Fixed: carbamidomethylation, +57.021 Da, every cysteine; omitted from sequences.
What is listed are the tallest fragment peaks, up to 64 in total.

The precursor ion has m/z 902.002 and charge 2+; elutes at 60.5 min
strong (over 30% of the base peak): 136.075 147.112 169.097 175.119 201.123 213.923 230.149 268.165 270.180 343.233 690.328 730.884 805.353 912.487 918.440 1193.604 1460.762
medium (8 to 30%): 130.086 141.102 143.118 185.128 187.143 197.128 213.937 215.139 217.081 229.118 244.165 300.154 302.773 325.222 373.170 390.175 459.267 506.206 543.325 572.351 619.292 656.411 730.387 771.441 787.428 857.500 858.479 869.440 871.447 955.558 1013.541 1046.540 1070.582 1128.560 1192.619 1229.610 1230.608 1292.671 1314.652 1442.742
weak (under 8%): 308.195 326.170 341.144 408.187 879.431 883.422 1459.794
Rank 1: TKIPAVFKIDALN(deam)EN(deam)K
Conf.: 98%
Modifications: deamidation on N13 and deamidation on N15; Matched intensity: 54%; Backbone bonds with an ion: 11 of 15; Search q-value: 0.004; Taxon: Bos taurus; Neutral mass: 1801.989 Da; Order taken from the database: T1-K2, P4-A5, N13-N15
Peak labels: 147.11: y1 | 506.21: y4 | 619.29: y5 | 690.33: y6 | 805.35: y7 | 918.44: y8 | 1046.54: y9 | 1193.60: y10 | 1292.67: y11 | 1460.76: y13 | 730.88: y13 2+ | 787.43: y14 2+ | 230.15: b2 | 343.23: b3 | 130.09: y1-NH3 | 373.17: y3-H2O | 1442.74: y13-H2O | 325.22: b3-H2O | 141.10: internal PA-CO | 169.10: internal PA | 185.13: internal AL | 201.12: internal ID-CO | 229.12: internal ID | 268.17: internal PAV | 300.15: internal IDA | 543.33: internal PAVFK | 656.41: internal PAVFKI

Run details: Source species: Homo sapiens. Sample details: material: dental calculus; extract: demineralized, SP3 protein extraction. Digest: trypsin. These spectra were measured on Q Exactive.